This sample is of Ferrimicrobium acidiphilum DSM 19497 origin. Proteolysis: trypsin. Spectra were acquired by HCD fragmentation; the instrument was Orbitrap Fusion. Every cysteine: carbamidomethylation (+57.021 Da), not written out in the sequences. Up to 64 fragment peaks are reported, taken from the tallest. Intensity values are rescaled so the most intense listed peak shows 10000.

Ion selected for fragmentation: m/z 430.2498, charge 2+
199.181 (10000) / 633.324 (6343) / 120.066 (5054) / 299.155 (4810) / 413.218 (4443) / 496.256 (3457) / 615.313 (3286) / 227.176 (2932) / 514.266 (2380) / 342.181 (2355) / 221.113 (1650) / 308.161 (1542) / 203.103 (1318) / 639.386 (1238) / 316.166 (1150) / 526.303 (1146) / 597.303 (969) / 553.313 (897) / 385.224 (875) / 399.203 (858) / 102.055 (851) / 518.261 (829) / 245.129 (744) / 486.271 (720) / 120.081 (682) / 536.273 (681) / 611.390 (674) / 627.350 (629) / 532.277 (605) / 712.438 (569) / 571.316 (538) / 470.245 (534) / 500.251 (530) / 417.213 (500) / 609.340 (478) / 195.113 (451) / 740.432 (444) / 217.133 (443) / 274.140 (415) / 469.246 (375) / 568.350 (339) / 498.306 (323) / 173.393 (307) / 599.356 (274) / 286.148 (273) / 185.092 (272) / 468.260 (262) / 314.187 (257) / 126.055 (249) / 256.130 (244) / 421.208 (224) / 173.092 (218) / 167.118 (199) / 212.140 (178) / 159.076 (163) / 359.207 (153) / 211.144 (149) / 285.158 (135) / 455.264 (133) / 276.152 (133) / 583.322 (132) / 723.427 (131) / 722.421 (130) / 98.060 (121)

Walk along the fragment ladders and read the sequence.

Precursor m/z = 430.2498, charge = 2+, neutral mass = 858.485 Da.

y-ion series, C-terminus onward, starting at 19.018 (water plus a proton):
y1 120.066: +101.048 = T
y2 221.113: +101.047 = T
y(n) 536.273: +315.160 = a gap of unknown composition
y(n) 633.324: +97.051 = P
End of the y ladder to MH+: 226.17 = a gap consistent with L/I + L/I

We read the b series from the N-terminus, starting from a proton (1.007):
b2 227.176: +226.169 = a gap consistent with L/I + L/I
b(n) 568.350: +341.174 = a gap of unknown composition
b(n) 639.386: +71.036 = A
b(n) 740.432: +101.046 = T
Step from the final b ion to the whole peptide (MH+ - H2O): 101.05 = T

The complement of y 536.273 lies 244.12 from b 568.350: tentatively F + P, or L/I + M, order unknown

Combined: [gap 226.169]P[gap 244.12]ATT. These steps give only the mass of each gap.

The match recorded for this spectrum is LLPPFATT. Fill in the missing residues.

LL weighs 226.168, for the gap of 226.169.
PF weighs 244.121, for the gap of 244.12.
Total: 858.485 Da calculated, 858.485 Da from the precursor.

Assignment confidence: almost certain, 98%
Matched peaks:
  102.055 y1-18
  120.066 y1
  120.081 imm(F)
  167.118 internal PP-28
  173.092 internal AT
  195.113 internal PP
  199.181 a2
  203.103 y2-18
  211.144 internal LP
  217.133 internal PF-28
  221.113 y2
  227.176 b2
  245.129 internal PF
  274.140 y3-18
  316.166 internal PFA
  342.181 internal PPF
  413.218 internal PPFA
  417.213 internal PFAT
  421.208 y4-18
  455.264 internal LPPF
  514.266 internal PPFAT
  518.261 y5-18
  536.273 y5
  568.350 b5
  611.390 a6
  615.313 y6-18
  633.324 y6
  639.386 b6
  712.438 a7
  722.421 b7-18
  740.432 b7